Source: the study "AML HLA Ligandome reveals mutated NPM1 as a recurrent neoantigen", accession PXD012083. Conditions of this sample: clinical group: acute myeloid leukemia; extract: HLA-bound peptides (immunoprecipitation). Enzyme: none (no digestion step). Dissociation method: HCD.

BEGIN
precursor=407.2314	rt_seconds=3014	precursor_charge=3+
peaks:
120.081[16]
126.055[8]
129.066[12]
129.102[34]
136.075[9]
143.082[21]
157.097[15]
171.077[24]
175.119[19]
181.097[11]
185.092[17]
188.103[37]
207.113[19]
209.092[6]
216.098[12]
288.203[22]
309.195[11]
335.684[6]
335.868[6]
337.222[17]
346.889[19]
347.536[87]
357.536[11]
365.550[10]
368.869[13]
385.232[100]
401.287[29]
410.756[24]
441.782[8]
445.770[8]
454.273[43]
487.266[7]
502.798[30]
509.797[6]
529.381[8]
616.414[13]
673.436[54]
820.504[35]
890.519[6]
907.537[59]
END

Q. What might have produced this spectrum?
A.
1. NTPSFGSKIIR (99%)

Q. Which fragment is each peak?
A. 175.119 (y1), 288.203 (y2), 401.287 (y3), 529.381 (y4), 616.414 (y5), 673.436 (y6), 337.222 (y6 2+), 820.504 (y7), 410.756 (y7 2+), 907.537 (y8), 454.273 (y8 2+), 502.798 (y9 2+), 216.098 (b2), 188.103 (a2), 157.097 (int PS-CO), 185.092 (int PS), 120.081 (immonium F)

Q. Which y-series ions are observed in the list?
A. y1, y2, y3, y4, y5, y6, y7, y8 and y9.

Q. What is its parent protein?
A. DNA polymerase delta subunit 2 (POLD2, P49005), residues 406 to 416.

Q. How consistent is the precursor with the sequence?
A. Using the theoretical m/z of 407.2313, one obtains an error of +0.2 ppm.

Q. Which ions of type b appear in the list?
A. b2.